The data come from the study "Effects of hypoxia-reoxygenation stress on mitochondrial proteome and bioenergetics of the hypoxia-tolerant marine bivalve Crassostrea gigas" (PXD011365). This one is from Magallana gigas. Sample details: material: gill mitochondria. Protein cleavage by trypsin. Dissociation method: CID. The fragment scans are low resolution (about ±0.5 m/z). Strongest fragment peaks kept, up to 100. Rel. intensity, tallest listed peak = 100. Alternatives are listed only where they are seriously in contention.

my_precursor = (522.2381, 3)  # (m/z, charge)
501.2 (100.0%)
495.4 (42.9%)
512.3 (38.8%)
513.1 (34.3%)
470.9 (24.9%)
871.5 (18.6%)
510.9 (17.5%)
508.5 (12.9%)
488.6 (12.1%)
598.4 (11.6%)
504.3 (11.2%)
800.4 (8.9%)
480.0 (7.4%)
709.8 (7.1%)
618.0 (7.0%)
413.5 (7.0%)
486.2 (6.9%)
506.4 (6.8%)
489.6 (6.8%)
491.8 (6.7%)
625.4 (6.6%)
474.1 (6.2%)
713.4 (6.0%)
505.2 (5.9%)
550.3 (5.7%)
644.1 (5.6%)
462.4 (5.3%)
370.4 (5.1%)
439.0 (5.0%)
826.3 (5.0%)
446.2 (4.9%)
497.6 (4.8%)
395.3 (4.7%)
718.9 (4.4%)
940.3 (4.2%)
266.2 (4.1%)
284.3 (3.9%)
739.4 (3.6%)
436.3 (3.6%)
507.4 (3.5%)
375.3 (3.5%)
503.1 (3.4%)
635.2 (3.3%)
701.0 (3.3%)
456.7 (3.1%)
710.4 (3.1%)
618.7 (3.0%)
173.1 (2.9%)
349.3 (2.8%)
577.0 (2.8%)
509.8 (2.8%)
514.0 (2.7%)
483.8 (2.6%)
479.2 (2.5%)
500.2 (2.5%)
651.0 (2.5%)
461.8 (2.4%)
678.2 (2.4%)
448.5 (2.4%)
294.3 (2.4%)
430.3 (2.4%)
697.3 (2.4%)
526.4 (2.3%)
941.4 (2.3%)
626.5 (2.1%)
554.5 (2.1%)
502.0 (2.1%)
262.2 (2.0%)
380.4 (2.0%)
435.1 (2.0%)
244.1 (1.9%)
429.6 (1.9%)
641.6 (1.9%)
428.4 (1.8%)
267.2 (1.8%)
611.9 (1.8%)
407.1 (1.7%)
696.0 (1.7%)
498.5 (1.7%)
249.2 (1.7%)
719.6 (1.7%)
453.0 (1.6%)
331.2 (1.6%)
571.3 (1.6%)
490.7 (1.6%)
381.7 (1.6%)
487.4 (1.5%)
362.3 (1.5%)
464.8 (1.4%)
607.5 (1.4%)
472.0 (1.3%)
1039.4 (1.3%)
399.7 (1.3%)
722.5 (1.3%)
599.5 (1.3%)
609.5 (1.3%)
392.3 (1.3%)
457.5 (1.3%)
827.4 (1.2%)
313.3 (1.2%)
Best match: MM[Oxidation]RDM[Oxidation]ENVLEHK
Probability correct: 0.80
Close rivals: M[Oxidation]MRDM[Oxidation]ENVLEHK, probability 0.15
These differ only in where the modification sits.
Neutral mass: 1563.692 Da
Annotation for the first candidate: 284.3 = y2 | 370.4 = y6²⁺ | 470.9 = b7²⁺ | 508.5 = y8²⁺ | 526.4 = y4 | 550.3 = b4 | 625.4 = y5 | 626.5 = y5 M+1 | 697.3 = b5 | 739.4 = y6 | 826.3 = b6 | 827.4 = b6 M+1 | 940.3 = b7 | 941.4 = b7 M+1